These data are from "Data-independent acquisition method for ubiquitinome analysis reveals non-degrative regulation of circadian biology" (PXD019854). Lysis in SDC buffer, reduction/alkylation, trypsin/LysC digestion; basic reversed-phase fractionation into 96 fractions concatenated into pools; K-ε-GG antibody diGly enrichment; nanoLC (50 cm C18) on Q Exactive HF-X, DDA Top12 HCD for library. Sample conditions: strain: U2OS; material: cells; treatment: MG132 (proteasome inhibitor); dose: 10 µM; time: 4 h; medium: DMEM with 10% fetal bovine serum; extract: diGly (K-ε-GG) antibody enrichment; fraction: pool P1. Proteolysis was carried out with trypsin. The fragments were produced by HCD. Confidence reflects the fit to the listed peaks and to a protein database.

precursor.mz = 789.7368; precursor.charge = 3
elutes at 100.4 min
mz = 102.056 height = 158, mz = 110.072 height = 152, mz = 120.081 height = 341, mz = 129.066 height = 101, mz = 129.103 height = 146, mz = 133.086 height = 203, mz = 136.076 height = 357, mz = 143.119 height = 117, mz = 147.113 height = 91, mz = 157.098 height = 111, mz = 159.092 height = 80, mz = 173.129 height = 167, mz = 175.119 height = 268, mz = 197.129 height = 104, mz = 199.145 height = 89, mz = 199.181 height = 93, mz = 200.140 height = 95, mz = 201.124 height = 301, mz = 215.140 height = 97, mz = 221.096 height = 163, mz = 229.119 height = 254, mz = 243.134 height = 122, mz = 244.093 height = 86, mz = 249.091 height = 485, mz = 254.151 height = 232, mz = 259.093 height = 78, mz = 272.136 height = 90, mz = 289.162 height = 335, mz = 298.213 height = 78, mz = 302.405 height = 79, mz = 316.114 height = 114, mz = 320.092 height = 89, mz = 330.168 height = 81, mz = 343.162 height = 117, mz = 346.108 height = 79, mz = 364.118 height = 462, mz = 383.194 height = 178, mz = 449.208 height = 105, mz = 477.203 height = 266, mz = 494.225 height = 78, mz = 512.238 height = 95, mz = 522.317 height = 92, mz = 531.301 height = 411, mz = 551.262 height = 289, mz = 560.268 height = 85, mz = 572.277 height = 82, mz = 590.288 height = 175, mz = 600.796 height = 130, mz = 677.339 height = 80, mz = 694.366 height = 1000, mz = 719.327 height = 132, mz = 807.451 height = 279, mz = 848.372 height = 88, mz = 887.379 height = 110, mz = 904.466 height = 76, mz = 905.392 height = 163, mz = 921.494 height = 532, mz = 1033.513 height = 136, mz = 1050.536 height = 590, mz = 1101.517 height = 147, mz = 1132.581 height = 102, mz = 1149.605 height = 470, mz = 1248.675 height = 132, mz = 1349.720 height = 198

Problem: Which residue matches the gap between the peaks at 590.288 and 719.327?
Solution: Taking the difference yields 129.039, in agreement with glutamate (E), residue mass 129.043.

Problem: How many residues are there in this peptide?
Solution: 19 residues long.

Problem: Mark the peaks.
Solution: 102.056 -> imm E, 136.076 -> imm Y, 173.129 -> int TV-CO, 175.119 -> y1, 197.129 -> int IT-H2O, 199.145 -> int VV, 201.124 -> int TV, 215.140 -> int IT, 221.096 -> a2, 229.119 -> int DL, 243.134 -> int LE, 244.093 -> int EN, 249.091 -> b2, 259.093 -> int EE, 272.136 -> y2-NH3, 289.162 -> y2, 316.114 -> int EEG, 330.168 -> int TDL, 343.162 -> int VEN, 346.108 -> b3-H2O, 364.118 -> b3, 449.208 -> a4, 477.203 -> b4, 531.301 -> y3, 572.277 -> b5-H2O, 590.288 -> b5, 677.339 -> y4-NH3, 694.366 -> y4, 719.327 -> b6, 807.451 -> y5, 848.372 -> b7, 887.379 -> b8-H2O, 904.466 -> y6-NH3, 905.392 -> b8, 921.494 -> y6, 1033.513 -> y7-NH3, 1050.536 -> y7, 1101.517 -> b10-H2O, 1132.581 -> y8-NH3, 1149.605 -> y8, 1248.675 -> y9, 1349.720 -> y10

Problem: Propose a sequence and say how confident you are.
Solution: M[+15.9949]TDLLEEGITVVENIYK[+114.0429]NR
Conf.: confident, 99%

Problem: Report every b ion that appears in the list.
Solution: b2, b3, b4, b5, b6, b7 and b8.